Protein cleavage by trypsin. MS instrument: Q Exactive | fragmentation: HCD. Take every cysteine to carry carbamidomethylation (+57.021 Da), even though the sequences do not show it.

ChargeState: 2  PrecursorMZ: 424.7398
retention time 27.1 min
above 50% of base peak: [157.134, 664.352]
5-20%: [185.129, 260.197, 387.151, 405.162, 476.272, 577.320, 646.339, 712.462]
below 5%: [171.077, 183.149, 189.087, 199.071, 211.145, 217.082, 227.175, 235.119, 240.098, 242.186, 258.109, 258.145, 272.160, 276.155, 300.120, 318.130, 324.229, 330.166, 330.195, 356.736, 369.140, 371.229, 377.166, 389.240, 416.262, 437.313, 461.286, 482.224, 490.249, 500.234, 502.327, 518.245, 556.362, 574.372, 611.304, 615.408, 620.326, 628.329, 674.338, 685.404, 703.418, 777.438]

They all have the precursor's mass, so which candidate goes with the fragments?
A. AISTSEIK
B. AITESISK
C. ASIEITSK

Choice A (AISTSEIK). Number of matched b and y ions: 8 for A, 3 for B and 3 for C.

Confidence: very strong
Marked peaks: {"y2": 260.197, "y3": 389.240, "y4": 476.272, "y5": 577.320, "y6": 664.352, "y7": 777.438, "b2": 185.129, "b3": 272.160, "y2-18": 242.186, "y3-18": 371.229, "y6-18": 646.339, "a2": 157.134, "ST-18 internal": 171.077, "ST internal": 189.087, "SE-18 internal": 199.071, "SE internal": 217.082, "TSE-18 internal": 300.120, "TSE internal": 318.130, "SEI internal": 330.166, "STSE internal": 405.162}
Another precursor seems to contribute: HPIILEK [z=2] - b2 235.119, y2 276.155, b4 461.286, y4 502.327, b5 574.372, y5 615.408, b6 703.418, y6 712.462